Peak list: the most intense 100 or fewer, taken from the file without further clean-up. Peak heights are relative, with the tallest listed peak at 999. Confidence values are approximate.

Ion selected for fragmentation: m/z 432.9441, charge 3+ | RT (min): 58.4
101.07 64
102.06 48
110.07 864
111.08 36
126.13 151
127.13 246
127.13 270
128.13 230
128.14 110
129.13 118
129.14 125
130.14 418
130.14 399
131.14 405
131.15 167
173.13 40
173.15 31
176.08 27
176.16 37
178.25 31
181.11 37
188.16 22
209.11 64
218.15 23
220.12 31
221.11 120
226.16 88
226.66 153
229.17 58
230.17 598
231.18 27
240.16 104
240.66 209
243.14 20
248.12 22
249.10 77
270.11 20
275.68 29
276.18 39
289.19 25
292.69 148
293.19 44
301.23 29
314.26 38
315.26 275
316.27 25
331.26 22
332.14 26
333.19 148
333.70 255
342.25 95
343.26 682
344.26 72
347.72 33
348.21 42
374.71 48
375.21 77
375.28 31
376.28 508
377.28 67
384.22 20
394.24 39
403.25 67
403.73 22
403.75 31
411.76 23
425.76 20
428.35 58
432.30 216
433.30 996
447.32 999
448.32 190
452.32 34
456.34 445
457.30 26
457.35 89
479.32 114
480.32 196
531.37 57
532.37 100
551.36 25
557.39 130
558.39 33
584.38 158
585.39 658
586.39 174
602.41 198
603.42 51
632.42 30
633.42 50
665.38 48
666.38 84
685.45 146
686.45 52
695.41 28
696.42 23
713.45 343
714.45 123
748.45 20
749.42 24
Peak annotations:
101.07 immonium Q
102.06 immonium E
110.07 immonium H
111.08 immonium H iso1
126.13 reporter ion
127.13 reporter ion
127.13 reporter ion
128.13 reporter ion
128.14 reporter ion
129.13 reporter ion
129.14 reporter ion
130.14 reporter ion
130.14 reporter ion
131.14 reporter ion
131.15 reporter ion
181.11 HA-CO internal
209.11 HA internal
230.17 cleaved tag
231.18 cleaved tag iso1
243.14 IE internal
292.69 y3++
293.19 y3++ iso1
315.26 a1
316.27 a1 iso1
343.26 b1
344.26 b1 iso1
348.21 y4-NH3++
376.28 y1
377.28 y1 iso1
425.76 b5++
428.35 a2
447.32 y2
448.32 y2 iso1
456.34 b2
457.35 b2 iso1
557.39 a3
558.39 a3 iso1
584.38 y3
585.39 b3
586.39 b3 iso1
685.45 a4
686.45 a4 iso1
695.41 y4-NH3
696.42 y4-NH3 iso1
713.45 b4
714.45 b4 iso1
Likeliest peptide: [TMT6plex]-IIEQHAK[TMT6plex] - secure, 99%
Mods: a TMT 6/10/11-plex tag on the N-terminus and a TMT 6/10/11-plex tag on K7
Molecular formula: C53[13C]8H103N13[15N]2O15
Explained intensity: 69%
Bonds covered: 6 of 6
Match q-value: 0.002
Observed mass: 1295.810 Da
Termini: one end was not made by the enzyme

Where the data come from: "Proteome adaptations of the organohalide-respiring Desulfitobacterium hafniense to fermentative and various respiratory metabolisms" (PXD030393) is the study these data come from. Species of origin: Desulfitobacterium hafniense DCB-2. The sample: strain: DCB-2; material: cells; extract: OFF-Gel peptide fraction; fraction: 09. The protease used was trypsin. Acquired on Orbitrap Fusion Lumos with HCD.